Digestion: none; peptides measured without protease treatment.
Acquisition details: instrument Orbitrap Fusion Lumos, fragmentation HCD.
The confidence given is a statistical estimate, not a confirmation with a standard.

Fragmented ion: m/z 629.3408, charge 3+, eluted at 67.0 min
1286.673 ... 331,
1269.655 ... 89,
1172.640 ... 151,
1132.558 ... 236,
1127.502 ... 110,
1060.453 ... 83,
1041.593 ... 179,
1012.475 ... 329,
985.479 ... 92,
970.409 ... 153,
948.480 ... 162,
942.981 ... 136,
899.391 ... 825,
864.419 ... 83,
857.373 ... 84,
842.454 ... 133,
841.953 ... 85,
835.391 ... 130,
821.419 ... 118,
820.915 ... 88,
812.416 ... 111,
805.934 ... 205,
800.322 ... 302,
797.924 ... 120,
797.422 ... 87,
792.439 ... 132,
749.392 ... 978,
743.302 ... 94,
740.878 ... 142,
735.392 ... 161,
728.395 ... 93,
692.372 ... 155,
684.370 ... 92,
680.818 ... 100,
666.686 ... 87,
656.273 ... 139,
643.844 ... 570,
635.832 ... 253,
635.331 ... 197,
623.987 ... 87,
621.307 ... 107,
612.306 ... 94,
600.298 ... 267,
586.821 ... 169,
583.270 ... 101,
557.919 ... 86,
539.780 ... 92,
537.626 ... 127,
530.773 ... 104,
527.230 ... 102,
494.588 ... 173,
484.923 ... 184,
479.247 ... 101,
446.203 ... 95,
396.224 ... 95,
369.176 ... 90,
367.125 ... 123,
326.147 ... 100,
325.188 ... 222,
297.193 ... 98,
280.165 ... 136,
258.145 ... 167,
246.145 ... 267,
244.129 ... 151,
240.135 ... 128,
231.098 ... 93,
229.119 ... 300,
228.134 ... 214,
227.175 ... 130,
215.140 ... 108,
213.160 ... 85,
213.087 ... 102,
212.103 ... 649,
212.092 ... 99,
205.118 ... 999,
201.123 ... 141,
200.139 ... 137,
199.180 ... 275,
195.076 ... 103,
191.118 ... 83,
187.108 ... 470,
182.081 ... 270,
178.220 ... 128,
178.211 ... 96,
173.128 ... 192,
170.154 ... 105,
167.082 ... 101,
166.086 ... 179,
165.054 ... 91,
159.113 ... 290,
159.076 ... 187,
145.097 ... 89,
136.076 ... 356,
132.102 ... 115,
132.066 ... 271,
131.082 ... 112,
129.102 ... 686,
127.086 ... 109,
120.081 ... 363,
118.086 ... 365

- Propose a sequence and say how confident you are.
  1) KEENVKTVLMNPNIASV (confidence 99%)

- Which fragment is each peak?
  118.086 (y1) | 205.118 (y2) | 258.145 (b2) | 600.298 (b5) | 728.395 (b6) | 1041.593 (b9) | 1172.640 (b10) | 586.821 (b10++) | 1286.673 (b11) | 643.844 (b11++) | 692.372 (b12++) | 749.392 (b13++) | 805.934 (b14++) | 187.108 (y2-H2O) | 240.135 (b2-H2O) | 369.176 (b3-H2O) | 583.270 (b5-NH3) | 812.416 (b7-NH3) | 1269.655 (b11-NH3) | 635.331 (b11-NH3++) | 740.878 (b13-NH3++) | 797.422 (b14-NH3++) | 325.188 (internal-PNI) | 326.147 (internal-NPN) | 396.224 (internal-PNIA) | 635.832 (b11-NH3++ isotope) | 797.924 (b14-NH3++ isotope)
Probably mixed in: HEM[+15.9949]IESGVINL, 2+, precursor 629.31. Ions: 132.102 (y1) | 246.145 (y2) | 527.230 (b4) | 656.273 (b5) | 743.302 (b6) | 800.322 (b7) | 899.391 (b8) | 1012.475 (b9)